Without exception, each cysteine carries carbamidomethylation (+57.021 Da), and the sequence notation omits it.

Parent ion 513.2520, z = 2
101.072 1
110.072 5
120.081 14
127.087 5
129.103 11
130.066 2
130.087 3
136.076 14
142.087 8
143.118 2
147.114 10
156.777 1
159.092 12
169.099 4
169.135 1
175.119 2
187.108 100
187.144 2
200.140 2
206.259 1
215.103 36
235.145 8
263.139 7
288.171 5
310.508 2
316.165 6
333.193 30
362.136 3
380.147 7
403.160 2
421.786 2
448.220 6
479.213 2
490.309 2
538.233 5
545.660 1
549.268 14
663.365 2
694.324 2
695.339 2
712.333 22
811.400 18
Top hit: DVVYTDWK
Confidence: very high, 99%
PTMs: none; Formula: C48H68N10O15; Monoisotopic mass: 1024.4866 Da; Explained intensity: 81%; Cleavages seen: 6 of 7; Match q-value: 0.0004
Labelled peaks:
y1-H2O 129.103
y1-NH3 130.087
immonium Y 136.076
y1 147.114
immonium W 159.092
a2 187.108
b2 215.103
internal-VY-CO 235.145
internal-VY 263.139
y2-NH3 316.165
y2 333.193
internal-YTD-H2O 362.136
internal-YTD 380.147
internal-TDW 403.160
y3 448.220
internal-VYTD 479.213
y4 549.268
y5-H2O 694.324
y5 712.333
y6 811.400

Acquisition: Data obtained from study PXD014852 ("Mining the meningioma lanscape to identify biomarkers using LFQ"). This sample is of Homo sapiens origin. Recorded for this sample: material: brain tumor tissue; clinical group: meningioma. The digesting enzyme was trypsin. Instrument and fragmentation method: Q Exactive, HCD.